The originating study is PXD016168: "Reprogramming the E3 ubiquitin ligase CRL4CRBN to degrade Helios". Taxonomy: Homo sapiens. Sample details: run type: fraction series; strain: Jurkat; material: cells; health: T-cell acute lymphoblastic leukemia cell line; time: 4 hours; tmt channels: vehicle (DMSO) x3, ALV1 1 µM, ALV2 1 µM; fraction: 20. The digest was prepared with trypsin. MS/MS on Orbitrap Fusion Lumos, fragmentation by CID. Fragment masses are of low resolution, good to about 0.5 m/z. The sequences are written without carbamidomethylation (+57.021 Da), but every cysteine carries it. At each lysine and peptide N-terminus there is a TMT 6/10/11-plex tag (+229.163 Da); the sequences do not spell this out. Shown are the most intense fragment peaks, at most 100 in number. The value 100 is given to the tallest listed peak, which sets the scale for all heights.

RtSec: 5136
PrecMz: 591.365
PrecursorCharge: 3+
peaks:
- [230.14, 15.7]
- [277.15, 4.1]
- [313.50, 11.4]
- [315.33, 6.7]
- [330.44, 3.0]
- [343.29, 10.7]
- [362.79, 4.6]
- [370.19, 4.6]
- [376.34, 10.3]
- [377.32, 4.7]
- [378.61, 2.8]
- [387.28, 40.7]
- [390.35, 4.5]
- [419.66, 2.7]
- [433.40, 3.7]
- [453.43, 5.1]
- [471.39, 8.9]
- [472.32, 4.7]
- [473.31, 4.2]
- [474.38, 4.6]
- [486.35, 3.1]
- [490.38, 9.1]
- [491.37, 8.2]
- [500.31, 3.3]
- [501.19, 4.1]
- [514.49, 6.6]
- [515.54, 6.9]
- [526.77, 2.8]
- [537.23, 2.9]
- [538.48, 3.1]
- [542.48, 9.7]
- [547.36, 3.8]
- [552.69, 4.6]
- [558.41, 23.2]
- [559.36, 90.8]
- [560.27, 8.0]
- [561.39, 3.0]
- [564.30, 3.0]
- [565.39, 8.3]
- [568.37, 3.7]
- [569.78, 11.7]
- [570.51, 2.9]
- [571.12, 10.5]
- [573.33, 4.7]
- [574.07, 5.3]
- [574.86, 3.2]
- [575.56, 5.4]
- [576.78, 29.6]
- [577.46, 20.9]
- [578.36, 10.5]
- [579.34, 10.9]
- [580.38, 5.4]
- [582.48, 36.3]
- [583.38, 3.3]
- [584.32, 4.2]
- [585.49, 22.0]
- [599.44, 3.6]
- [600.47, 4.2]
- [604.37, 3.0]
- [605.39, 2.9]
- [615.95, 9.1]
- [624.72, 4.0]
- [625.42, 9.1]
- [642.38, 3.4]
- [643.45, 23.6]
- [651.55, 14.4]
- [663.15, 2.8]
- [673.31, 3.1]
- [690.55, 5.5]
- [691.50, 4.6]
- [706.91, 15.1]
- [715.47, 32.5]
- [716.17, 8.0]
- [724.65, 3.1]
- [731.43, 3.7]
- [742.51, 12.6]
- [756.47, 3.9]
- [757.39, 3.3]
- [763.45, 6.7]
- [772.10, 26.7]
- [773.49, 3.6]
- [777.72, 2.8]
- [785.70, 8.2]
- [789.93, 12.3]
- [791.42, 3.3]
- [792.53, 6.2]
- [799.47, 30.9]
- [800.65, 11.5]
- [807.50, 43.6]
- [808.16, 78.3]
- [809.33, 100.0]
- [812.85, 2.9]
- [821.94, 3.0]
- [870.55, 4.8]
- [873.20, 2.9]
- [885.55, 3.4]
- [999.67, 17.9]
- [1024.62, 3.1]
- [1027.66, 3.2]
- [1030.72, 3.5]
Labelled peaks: y4 at 773.49, y4^2+ at 387.28, y6 at 1030.72, y7^2+ at 565.39, y8^2+ at 615.95, y9^2+ at 651.55, y10^2+ at 715.47, b1 at 343.29, b2 at 471.39, b3 at 542.48, b4 at 643.45, b5 at 742.51, b6 at 870.55, b7 at 999.67, b10^2+ at 799.47, b4-18 at 625.42, a1 at 315.33, parent-18^3+ at 585.49
Proposed peptide: LQATVQELQKR
Estimated confidence: 99%
Modifications: only the fixed ones
Molecular formula: C72[13C]8H140N20[15N]2O22
Calculated monoisotopic mass: 1771.0722 Da
Intensity explained: 24%
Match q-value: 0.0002
Order not shown by the fragments: L8-K10